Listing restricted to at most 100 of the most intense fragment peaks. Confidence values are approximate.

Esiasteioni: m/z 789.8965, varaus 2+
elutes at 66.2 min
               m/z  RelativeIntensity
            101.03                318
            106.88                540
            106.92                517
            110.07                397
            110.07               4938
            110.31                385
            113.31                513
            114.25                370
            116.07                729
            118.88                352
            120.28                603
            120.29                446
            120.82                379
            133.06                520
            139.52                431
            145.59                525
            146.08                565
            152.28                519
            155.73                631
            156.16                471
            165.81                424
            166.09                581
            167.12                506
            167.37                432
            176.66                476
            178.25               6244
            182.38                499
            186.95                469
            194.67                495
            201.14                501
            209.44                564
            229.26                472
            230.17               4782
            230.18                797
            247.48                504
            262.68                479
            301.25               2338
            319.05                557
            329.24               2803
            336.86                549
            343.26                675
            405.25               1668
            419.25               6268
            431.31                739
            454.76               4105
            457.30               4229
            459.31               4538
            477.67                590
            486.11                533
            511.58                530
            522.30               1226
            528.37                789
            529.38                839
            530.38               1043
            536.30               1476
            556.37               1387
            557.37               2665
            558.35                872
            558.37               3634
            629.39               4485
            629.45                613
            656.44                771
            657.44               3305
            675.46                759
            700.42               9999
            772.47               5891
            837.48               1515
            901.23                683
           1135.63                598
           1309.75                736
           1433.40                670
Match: (tmt)-IAGSAAHAYVM(ox)EN
P(correct): 0.98
Formula: C65[13C]4H108N17[15N]O22S | Monoisotopic mass: 1577.7711 Da | Error: +4.7 ppm | Cleavages seen: 8 of 12 | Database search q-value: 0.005 | Protein: Urocanate reductase (Dhaf_4309, B8FUP4) | Protein's organism: Desulfitobacterium hafniense
Interpreted peaks: 110.07 [imm H], 133.06 [y(1)], 230.17 [intact tag], 343.26 [b(1)], 419.25 [b(7)^2], 454.76 [b(8)^2], 536.30 [b(9)^2], 558.35 [b(4)], 629.39 [b(5)], 700.42 [b(6)], 837.48 [b(7)]

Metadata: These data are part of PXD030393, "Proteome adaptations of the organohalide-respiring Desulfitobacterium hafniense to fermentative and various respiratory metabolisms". Species sampled: Desulfitobacterium hafniense DCB-2. Proteolytic enzyme: trypsin. The instrument was Orbitrap Fusion Lumos, and the fragmentation method was HCD.